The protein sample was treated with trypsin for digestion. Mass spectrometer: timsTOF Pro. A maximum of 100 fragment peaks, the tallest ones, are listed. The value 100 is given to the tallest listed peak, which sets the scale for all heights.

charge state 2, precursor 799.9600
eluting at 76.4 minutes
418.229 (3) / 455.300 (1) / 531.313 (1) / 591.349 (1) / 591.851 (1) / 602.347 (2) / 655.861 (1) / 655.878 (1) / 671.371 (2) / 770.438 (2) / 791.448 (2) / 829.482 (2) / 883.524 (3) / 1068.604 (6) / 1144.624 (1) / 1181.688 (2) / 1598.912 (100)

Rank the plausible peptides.
1) KGVGLTDVINAIEAAK	0.99

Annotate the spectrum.
y(4) (418.229); b(5) (455.300); y(5) (531.313); b(12)++ (591.349); b(12)++ isotope (591.851); y(6) (602.347); b(13)++ (655.878); b(7) (671.371); b(8) (770.438); parent-NH3++ (791.448); y(8) (829.482); b(9) (883.524); b(11) (1068.604); y(11) (1144.624); b(12) (1181.688); parent (1598.912)